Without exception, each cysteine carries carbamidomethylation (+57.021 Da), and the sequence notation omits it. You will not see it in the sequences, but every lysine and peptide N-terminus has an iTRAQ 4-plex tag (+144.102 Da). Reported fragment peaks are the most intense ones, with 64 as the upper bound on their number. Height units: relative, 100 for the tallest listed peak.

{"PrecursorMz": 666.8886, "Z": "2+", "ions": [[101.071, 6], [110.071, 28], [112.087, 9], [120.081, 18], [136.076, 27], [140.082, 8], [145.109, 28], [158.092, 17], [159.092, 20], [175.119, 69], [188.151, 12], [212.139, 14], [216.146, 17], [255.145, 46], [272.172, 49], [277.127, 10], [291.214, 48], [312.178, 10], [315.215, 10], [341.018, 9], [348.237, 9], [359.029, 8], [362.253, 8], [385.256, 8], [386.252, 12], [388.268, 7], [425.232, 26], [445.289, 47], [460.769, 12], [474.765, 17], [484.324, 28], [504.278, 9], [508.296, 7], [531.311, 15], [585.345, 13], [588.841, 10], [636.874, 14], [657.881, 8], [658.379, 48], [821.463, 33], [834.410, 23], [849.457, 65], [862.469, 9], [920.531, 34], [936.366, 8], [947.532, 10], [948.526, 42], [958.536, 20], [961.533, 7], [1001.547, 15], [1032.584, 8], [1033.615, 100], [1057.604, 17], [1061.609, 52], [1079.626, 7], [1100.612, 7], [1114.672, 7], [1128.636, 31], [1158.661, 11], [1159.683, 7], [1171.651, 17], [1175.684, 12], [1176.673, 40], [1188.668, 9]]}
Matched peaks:
* 175.119 = y1 +R
* 272.172 = y2 +P
* 385.256 = y3 +I
* 484.324 = y4 +V
* 947.532 = y8
* 216.146 = b1 +A
* 315.215 = b2 +V
* 386.252 = b3 +A
* 585.345 = b5 +QA
* 849.457 = b7 +LE[Cation:Na]
* 948.526 = b8 +V
* 1061.609 = b9 +I
* 1158.661 = b10 +P
* 158.092 = y1-NH3
* 255.145 = y2-NH3
* 1001.547 = y9-NH3
* 1100.612 = y10-NH3
* 188.151 = a1
* 821.463 = a7
* 920.531 = a8
* 1033.615 = a9
* 657.881 = parent-H2O 2+
* 658.379 = parent-NH3 2+
* 101.071 = imm(Q)
* 112.087 = imm(R-NH3)
* 145.109 = intact tag
ID: AVAQALEVIPR + a sodium ion in place of a proton (+21.982 Da) (site open)
Conf.: high, 90%
Source protein: T-complex protein 1 subunit gamma (Cct3, P80318)
Residues: 439-449
Taxon: Mus musculus

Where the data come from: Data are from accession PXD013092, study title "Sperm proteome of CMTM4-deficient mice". The sample was obtained from Mus musculus. Proteins were proteolysed with trypsin. The instrument used was Q Exactive.